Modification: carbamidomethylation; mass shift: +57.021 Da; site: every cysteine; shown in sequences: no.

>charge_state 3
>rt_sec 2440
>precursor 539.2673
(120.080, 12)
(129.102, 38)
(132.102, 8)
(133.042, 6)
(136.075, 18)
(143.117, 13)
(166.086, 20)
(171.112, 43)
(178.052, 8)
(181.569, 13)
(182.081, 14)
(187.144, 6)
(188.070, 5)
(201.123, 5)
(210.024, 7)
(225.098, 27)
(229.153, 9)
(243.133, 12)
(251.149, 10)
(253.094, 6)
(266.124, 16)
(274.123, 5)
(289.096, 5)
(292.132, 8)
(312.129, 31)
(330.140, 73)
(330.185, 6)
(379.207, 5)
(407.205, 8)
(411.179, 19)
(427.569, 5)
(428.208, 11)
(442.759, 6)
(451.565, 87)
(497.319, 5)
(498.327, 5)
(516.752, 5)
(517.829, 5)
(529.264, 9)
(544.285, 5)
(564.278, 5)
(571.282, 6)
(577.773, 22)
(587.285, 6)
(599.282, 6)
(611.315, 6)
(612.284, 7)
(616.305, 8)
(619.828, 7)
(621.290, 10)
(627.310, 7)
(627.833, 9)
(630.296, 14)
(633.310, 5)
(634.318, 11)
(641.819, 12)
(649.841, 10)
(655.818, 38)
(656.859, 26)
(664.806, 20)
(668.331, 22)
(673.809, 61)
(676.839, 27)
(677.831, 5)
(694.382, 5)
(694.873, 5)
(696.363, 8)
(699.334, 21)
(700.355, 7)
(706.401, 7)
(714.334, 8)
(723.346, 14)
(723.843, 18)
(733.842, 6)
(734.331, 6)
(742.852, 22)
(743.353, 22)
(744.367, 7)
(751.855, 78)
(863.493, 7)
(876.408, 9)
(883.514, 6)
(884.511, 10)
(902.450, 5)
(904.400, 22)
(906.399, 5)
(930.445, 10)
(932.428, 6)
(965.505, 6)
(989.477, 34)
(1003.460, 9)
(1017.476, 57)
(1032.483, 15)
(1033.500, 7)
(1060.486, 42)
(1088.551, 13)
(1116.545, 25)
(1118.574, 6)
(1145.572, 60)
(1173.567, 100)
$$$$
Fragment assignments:
330.140 → y3 +HSS
571.282 → y6 +GAI
529.264 → y10++
630.296 → y12++ +SD
673.809 → y13++ +S
723.346 → y14++ +V
751.855 → y15++ +G
171.112 → b2 +IG
1173.567 → b12
587.285 → b12++
312.129 → y3-H2O
577.773 → y11-H2O++
621.290 → y12-H2O++
664.806 → y13-H2O++
714.334 → y14-H2O++
742.852 → y15-H2O++
143.117 → a2
1145.572 → a12
289.096 → CGA internal
379.207 → GAIH internal
133.042 → imm C(cam)
723.843 → y14++ isotope
743.353 → y15-H2O++ isotope
Top candidate: IGVSSDRGLCGAIHSS
Estimated confidence: very strong, 98%
Modifications: only the fixed ones; Calculated monoisotopic mass: 1614.7784 Da; Precursor mass error: +1.0 ppm; Explained intensity: 39%; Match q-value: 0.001; Organism: Homo sapiens; Termini: one end was not made by the enzyme

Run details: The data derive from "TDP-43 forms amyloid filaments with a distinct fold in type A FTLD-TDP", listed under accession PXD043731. Derived from Homo sapiens. The protease used was chymotrypsin. Spectra were recorded on Orbitrap Eclipse using HCD fragmentation.